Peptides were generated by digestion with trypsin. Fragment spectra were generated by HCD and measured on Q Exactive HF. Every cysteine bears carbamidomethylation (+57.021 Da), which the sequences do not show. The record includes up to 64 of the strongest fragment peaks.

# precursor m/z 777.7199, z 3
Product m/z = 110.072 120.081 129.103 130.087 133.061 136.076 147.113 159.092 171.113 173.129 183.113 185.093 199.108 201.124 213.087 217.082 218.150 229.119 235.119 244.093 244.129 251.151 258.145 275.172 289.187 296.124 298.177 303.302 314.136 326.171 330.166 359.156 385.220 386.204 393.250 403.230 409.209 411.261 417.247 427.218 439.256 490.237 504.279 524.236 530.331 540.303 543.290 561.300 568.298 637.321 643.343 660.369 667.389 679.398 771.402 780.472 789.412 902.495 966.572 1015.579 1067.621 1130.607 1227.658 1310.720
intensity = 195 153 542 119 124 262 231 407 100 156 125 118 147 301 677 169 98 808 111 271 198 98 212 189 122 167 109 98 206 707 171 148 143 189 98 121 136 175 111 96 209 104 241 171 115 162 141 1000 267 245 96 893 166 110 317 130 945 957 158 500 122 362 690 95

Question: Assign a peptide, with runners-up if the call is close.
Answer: SGVDQYDAWNQTSVIHLQAAK 99%

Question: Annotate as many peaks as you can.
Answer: {"imm(H)": 110.072, "y1-H2O": 129.103, "y1-NH3": 130.087, "imm(Y)": 136.076, "y1": 147.113, "imm(W)": 159.092, "y2-NH3": 201.124, "y2": 218.150, "b3": 244.129, "y3": 289.187, "b4": 359.156, "y4": 417.247, "y5": 530.331, "y6": 667.389, "y7": 780.472, "y9": 966.572, "y10": 1067.621}

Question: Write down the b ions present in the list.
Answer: b3 and b4.

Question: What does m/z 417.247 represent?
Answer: At m/z 417.247 the ion is y4, which denotes the last 4 residues (QAAK), charge 1+.

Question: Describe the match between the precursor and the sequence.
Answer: The m/z should be 777.7170 in theory, so the error is +3.7 ppm.

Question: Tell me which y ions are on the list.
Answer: y1, y2, y3, y4, y5, y6, y7, y9 and y10.